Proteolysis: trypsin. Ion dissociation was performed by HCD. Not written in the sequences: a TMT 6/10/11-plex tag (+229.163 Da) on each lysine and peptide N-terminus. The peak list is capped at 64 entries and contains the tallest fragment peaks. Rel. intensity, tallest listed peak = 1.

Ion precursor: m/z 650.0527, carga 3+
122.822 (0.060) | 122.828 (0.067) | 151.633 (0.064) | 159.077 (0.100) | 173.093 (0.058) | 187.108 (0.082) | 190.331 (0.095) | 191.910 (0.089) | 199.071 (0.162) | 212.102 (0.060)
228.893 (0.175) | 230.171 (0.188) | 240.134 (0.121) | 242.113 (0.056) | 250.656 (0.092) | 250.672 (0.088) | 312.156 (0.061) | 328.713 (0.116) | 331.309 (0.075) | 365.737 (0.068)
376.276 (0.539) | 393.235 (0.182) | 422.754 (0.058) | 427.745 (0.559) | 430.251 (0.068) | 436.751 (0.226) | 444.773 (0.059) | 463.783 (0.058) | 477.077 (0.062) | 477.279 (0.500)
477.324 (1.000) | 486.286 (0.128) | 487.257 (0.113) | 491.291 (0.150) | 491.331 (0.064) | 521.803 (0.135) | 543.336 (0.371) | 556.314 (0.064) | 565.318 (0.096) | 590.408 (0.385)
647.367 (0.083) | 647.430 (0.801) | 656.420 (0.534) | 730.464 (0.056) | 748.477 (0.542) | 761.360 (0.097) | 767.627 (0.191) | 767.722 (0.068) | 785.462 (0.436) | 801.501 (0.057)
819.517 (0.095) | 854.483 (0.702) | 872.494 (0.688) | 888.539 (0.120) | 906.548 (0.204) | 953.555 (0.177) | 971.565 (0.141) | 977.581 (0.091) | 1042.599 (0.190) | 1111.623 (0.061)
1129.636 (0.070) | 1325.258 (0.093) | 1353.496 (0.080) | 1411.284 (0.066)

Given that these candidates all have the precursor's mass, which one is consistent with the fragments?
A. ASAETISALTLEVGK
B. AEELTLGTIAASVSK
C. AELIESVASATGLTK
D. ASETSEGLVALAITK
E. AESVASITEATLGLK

Answer: C

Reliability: 99%
Peak labels:
159.077: internal AS
173.093: internal AT
187.108: internal SV
230.171: whole tag
365.737: y5-H2O^2+
376.276: y1
430.251: b2
444.773: y7-H2O^2+
477.324: y2
543.336: b3
590.408: y3
647.430: y4
656.420: b4
730.464: y5-H2O
748.477: y5
785.462: b5
801.501: y6-H2O
819.517: y6
854.483: b6-H2O
872.494: b6
888.539: y7-H2O
906.548: y7
953.555: b7-H2O
971.565: b7
977.581: y8
1042.599: b8
1111.623: b9-H2O
1129.636: b9